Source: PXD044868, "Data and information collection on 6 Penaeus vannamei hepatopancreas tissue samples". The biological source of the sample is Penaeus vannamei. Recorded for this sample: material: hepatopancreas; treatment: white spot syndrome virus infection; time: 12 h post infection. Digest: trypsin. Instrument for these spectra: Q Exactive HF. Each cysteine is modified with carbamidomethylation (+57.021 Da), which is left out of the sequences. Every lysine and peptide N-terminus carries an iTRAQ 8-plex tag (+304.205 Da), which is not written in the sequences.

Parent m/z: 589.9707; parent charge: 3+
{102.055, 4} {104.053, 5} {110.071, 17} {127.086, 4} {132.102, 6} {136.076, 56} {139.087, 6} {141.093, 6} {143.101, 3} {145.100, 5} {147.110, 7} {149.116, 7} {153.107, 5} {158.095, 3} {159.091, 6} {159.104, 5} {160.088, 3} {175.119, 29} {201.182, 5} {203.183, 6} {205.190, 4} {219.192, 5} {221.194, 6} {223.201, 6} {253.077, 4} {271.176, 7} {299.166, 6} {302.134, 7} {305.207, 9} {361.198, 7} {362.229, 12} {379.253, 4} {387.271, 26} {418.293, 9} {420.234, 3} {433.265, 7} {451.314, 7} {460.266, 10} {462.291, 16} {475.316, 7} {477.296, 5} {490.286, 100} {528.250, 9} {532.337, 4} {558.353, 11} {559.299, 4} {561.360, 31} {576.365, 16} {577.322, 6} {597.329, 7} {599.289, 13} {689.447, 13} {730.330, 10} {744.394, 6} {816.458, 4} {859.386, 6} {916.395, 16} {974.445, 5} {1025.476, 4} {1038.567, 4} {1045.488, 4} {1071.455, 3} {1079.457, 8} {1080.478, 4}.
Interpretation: LGTLYGEMASHER [0.99]
Mods: only the fixed ones
Theoretical neutral mass: 1766.8928 Da
Precursor error: -1.4 ppm
Backbone bonds with an ion: 9 of 12
Measured neutral mass: 1766.890 Da
Explained peaks: imm Y at 136.076 | y1 at 175.119 | imm H at 110.071 | y8 at 916.395 | b3 at 576.365 | b4 at 689.447 | y5 at 599.289 | b3-H2O at 558.353 | y6 at 730.330 | b1 at 418.293 | y4 at 528.250 | y9 at 1079.457 | b2 at 475.316 | imm M at 104.053 | b7 at 1038.567 | imm E at 102.055 | y1-NH3 at 158.095